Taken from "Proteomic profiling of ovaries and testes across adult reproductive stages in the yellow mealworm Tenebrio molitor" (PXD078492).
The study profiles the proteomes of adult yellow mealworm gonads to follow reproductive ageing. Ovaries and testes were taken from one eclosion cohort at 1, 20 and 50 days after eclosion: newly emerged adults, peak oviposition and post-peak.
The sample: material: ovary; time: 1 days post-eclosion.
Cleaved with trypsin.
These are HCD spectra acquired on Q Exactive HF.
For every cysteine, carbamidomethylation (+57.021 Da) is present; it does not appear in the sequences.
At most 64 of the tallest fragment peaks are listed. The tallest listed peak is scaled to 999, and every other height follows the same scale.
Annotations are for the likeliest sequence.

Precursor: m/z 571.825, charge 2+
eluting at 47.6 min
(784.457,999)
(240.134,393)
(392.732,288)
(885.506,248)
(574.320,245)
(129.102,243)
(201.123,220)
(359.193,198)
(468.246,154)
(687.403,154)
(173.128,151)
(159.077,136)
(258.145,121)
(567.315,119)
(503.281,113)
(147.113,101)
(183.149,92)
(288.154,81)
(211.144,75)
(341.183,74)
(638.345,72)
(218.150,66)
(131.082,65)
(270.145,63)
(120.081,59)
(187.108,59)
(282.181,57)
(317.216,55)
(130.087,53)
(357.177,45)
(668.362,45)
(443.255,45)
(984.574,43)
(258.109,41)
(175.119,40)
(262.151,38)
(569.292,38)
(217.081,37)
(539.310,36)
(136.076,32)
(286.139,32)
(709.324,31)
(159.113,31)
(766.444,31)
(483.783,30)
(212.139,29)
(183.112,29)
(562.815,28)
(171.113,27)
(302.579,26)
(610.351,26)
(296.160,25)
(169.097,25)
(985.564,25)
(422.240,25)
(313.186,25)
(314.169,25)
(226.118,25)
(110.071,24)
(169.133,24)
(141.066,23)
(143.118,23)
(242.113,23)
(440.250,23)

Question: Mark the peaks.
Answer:
| m/z | ion |
|---|---|
| 147.113 | y1 |
| 218.150 | y2 |
| 317.216 | y3 |
| 503.281 | y5 |
| 574.320 | y6 |
| 687.403 | y7 |
| 784.457 | y8 |
| 392.732 | y8++ |
| 885.506 | y9 |
| 443.255 | y9++ |
| 984.574 | y10 |
| 159.077 | b2 |
| 258.145 | b3 |
| 359.193 | b4 |
| 129.102 | y1-H2O |
| 130.087 | y1-NH3 |
| 201.123 | y2-NH3 |
| 766.444 | y8-H2O |
| 483.783 | y10-H2O++ |
| 141.066 | b2-H2O |
| 240.134 | b3-H2O |
| 341.183 | b4-H2O |
| 131.082 | a2 |
| 562.815 | parent-H2O++ |
| 143.118 | internal VA-CO |
| 159.113 | internal SV-CO |
| 169.097 | internal SV-H2O |
| 171.113 | internal VA |
| 183.149 | internal PL-CO |
| 187.108 | internal SV |
| 211.144 | internal PL |
| 258.109 | internal AGE |
| 270.145 | internal SVT-H2O |
| 282.181 | internal PLA |
| 286.139 | internal GEV |
| 288.154 | internal SVT |
| 357.177 | internal AGEV |
| 468.246 | internal PLAGE |
| 567.315 | internal PLAGEV |

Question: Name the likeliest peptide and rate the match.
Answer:
- ASVTPLAGEVAK, probability 0.99

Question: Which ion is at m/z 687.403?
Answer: Peak at m/z 687.403, assigned y7: the last 7 residues (LAGEVAK), charge 1+.

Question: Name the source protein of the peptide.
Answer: Uncharacterized protein (GEV33_001955, A0A8J6LGF0), residues 802 to 813.

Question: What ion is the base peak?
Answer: The peak at m/z 784.457 is y8: the last 8 residues (PLAGEVAK), charge 1+.